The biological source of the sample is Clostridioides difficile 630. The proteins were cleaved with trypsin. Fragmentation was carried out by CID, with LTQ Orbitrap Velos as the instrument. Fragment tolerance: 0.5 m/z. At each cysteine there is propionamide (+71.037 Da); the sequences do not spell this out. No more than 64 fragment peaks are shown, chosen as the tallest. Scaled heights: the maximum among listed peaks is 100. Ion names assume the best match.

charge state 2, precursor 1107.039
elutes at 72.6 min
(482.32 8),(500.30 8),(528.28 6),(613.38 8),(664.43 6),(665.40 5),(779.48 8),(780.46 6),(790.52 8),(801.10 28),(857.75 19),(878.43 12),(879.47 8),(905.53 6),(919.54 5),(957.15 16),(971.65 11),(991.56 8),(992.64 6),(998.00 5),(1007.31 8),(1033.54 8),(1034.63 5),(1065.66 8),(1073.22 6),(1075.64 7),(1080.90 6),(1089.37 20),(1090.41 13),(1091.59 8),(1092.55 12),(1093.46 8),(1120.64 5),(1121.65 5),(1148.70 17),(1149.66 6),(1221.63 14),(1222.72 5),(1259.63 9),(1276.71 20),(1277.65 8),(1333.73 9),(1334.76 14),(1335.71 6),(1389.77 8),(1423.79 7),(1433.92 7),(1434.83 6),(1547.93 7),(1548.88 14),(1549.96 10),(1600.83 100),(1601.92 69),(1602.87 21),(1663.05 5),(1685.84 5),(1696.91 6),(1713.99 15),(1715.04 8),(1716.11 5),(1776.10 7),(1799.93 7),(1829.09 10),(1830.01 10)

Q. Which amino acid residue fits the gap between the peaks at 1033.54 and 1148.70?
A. The gap amounts to 115.16; the matching residue is aspartate (D) at residue mass 115.03.

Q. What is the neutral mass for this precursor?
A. The calculation (m/z − 1.00728) × 2 returns 2212.063 Da.

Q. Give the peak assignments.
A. 790.52 (y_7) | 905.53 (y_8) | 1033.54 (y_9) | 1148.70 (y_10) | 1276.71 (y_11) | 1389.77 (y_12) | 1600.83 (y_14) | 801.10 (y_14^2) | 1713.99 (y_15) | 857.75 (y_15^2) | 1829.09 (y_16) | 971.65 (y_17^2) | 1007.31 (y_18^2) | 500.30 (b_5) | 613.38 (b_6) | 1065.66 (b_10) | 1423.79 (b_13) | 1685.84 (b_15) | 1799.93 (b_16) | 1259.63 (y_11-NH3) | 1696.91 (y_15-NH3) | 482.32 (b_5-H2O) | 919.54 (b_9-H2O) | 1034.63 (y_9 iso1) | 1149.66 (y_10 iso1) | 1277.65 (y_11 iso1) | 1601.92 (y_14 iso1) | 1715.04 (y_15 iso1) | 1830.01 (y_16 iso1)

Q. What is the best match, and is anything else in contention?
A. EAAIDLPNLQDQDFDNPLGK - 99%

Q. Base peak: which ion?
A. That's y_14 at m/z 1600.83, in other words the last 14 residues (PNLQDQDFDNPLGK), charge 1+.